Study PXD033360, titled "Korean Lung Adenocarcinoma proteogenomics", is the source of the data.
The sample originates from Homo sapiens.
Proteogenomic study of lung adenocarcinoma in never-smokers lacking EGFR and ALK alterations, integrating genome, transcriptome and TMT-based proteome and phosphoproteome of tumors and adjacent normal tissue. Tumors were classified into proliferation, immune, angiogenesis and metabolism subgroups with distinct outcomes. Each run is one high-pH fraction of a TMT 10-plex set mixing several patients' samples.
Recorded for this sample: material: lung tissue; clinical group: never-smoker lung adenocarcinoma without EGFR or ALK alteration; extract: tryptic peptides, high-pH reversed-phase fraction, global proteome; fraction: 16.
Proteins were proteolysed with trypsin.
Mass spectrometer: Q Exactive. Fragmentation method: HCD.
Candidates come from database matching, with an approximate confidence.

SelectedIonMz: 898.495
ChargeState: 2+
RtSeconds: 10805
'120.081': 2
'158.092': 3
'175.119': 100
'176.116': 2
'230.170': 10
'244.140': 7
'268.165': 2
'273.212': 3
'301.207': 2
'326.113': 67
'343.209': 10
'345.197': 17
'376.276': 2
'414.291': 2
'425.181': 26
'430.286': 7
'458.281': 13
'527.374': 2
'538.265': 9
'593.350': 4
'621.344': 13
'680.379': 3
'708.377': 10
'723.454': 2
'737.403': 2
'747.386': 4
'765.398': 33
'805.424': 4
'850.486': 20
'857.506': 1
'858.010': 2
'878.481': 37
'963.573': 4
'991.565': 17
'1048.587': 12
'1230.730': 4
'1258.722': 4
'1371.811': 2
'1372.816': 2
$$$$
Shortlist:
* [+229.1629]-DLYSGLIGPLIVC[+47.9847]R	90%
PTMs: a TMT 6/10/11-plex tag on the N-terminus and trioxidation on C13; Molecular formula: C77[13C]4H135N18[15N]O24S; Backbone bonds with an ion: 12 of 13; Protein match: Ceruloplasmin (CP, P00450); Order taken from the database: P9-L10
Annotation: 175.12 [y1] | 326.11 [y2] | 425.18 [y3] | 538.27 [y4] | 805.42 [y7] | 345.20 [b1] | 458.28 [b2] | 621.34 [b3] | 708.38 [b4] | 765.40 [b5] | 878.48 [b6] | 991.57 [b7] | 1048.59 [b8] | 1258.72 [b10] | 1371.81 [b11] | 158.09 [y1-NH3] | 747.39 [b5-H2O] | 430.29 [a2] | 593.35 [a3] | 680.38 [a4] | 737.40 [a5] | 850.49 [a6] | 963.57 [a7] | 1230.73 [a10] | 268.17 [int IGP] | 230.17 [intact tag] | 1372.82 [b11 isotope]